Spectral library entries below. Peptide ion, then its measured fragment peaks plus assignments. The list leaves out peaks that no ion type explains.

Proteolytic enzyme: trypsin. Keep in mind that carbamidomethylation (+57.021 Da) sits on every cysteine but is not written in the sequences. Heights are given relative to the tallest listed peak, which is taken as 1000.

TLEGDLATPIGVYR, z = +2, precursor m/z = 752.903
136.0759=118 [imm(Y)]
175.1191=68 [y1]
187.1440=1000 [a2]
197.1283=25 [b2-18]
215.1388=350 [b2]
243.1338=25 [int LE]
268.1652=20 [int PIG]
284.0866=66 [int EGD-18]
286.1392=18 [int GDL]
302.0982=97 [int EGD]
338.1828=86 [y2]
344.1826=50 [b3]
383.1906=17 [b4-18]
415.1832=59 [int LEGD]
494.2712=102 [y4]
498.2174=78 [b5-18]
516.2265=44 [b5]
611.2987=24 [b6-18]
687.3793=23 [y6-17]
704.4090=489 [y6]
805.4542=294 [y7]
858.4843=23 [y8-18]
876.4928=371 [y8]
989.5814=212 [y9]
1104.5906=52 [y10]
1105.6008=58 [y10 13C]
1161.6251=222 [y11]
1273.6515=21 [y12-17]
1290.6619=201 [y12]
Match confidence: 0.99

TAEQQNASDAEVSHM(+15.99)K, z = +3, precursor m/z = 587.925
145.0972=996 [a2]
173.0923=807 [b2]
225.0984=208 [int SH]
240.0964=806 [int EQ-18]
258.1059=229 [int EQ]
294.1473=628 [y2]
302.1371=486 [b3]
518.2291=800 [y4]
558.2515=408 [b5]
581.9352=257 [precursor-18^3]
602.7654=314 [y11^2]
617.3011=535 [y5]
672.2885=258 [b6]
682.3480=229 [y6-64]
721.8224=258 [y13-18^2]
730.8268=400 [y13^2]
746.3525=314 [y6]
795.3356=614 [y14^2]
817.3842=343 [y7]
830.8651=245 [y15^2]
932.4089=657 [y8]
955.4484=400 [y9-64]
1019.4382=543 [y9]
1026.4797=371 [y10-64]
1090.4730=258 [y10]
1140.5199=244 [y11-64]
1204.5083=408 [y11]
1315.5731=750 [y12-17]
1332.5687=420 [y12]
1443.6323=1000 [y13-17]
1571.6854=636 [y14-18]
1589.7059=865 [y14]
1660.7344=360 [y15]
Match confidence: 0.99